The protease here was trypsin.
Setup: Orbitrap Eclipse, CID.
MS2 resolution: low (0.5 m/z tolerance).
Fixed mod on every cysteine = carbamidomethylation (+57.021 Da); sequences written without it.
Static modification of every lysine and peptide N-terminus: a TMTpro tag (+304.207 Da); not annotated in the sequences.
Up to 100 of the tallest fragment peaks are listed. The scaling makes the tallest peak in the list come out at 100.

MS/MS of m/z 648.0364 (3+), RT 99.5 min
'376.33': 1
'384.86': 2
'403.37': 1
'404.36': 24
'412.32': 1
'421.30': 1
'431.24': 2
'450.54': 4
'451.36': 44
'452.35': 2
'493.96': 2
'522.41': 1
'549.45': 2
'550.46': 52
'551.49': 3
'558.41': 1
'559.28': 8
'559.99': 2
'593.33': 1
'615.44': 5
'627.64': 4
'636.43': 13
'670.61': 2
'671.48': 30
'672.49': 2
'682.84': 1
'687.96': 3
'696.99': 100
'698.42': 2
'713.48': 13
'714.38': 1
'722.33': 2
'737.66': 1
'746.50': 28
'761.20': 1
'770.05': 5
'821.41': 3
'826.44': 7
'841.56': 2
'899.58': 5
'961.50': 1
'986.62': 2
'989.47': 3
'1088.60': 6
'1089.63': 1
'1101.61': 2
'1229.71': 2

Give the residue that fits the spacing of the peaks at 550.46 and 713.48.
The gap amounts to 163.02; the matching residue is tyrosine (Y) at residue mass 163.06.

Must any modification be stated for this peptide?
The answer is no.

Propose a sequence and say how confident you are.
- VPGLPMSDQYVK [0.99]

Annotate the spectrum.
y1 +K: 451.36
y2 +V: 550.46
y3 +Y: 713.48
y8^2: 636.43
y11^2 +PGL: 770.05
b1 +V: 404.36
b4 +PGL: 671.48
b6 +PM: 899.58
b6^2: 450.54
b7 +S: 986.62
b7^2: 493.96
b8 +D: 1101.61
b9 +Q: 1229.71
b9^2: 615.44
b10^2 +Y: 696.99
b11^2 +V: 746.50
b10-18^2: 687.96
y1 M+1: 452.35
b4 M+1: 672.49
y3 M+1: 714.38

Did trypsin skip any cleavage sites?
No missed cleavages.

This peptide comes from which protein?
AP-3 complex subunit delta-1 (AP3D1, O14617), residues 715 to 726.

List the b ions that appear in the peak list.
b1, b4, b6, b7, b8, b9, b10 and b11.